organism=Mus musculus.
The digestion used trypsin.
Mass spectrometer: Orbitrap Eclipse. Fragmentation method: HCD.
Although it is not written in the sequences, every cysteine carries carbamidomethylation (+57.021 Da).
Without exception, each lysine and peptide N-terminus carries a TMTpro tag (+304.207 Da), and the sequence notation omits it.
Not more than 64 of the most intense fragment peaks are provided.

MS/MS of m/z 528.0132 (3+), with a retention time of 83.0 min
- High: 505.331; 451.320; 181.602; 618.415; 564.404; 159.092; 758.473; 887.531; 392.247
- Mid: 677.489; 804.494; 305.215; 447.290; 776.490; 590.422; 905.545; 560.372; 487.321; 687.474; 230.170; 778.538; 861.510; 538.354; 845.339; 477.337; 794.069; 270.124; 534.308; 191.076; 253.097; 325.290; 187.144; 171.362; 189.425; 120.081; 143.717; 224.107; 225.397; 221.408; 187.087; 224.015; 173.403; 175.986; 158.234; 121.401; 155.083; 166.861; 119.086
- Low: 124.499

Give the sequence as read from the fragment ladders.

The precursor at m/z 528.0132 with charge 3+ has a neutral mass of 1581.018 Da.

y series | from C-terminus | start H2O + H+ (19.018):
y1 451.320: +432.302 = K(+304.21)
y2 564.404: +113.084 = L/I
y3 677.489: +113.085 = L/I
y4 778.538: +101.049 = T
Last y ion to whole peptide (MH+): 803.49 = a gap (residues unknown)

b series, N-terminal residue first, counted from a proton (1.007):
b1 392.247: +391.240 = S with the terminal +304.21
b2 505.331: +113.084 = L/I
b3 618.415: +113.084 = L/I
b4 804.494: +186.079 = W
b5 905.545: +101.051 = T
How far from the last b ion to MH+ minus water? 658.47 = a gap (residues unknown)

The sequence assigned to this spectrum is SLIWTLLK, and its computed mass is 1581.015 Da. The steps do not tell L from I, so the letters chosen there are not shown by the ladders.

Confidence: secure, 99%
Peak identities:
| m/z | ion |
|---|---|
| 451.320 | y1 |
| 564.404 | y2 |
| 677.489 | y3 |
| 778.538 | y4 |
| 392.247 | b1 |
| 505.331 | b2 |
| 618.415 | b3 |
| 804.494 | b4 |
| 905.545 | b5 |
| 487.321 | b2-H2O |
| 887.531 | b5-H2O |
| 477.337 | a2 |
| 590.422 | a3 |
| 159.092 | imm W |
| 305.215 | whole tag |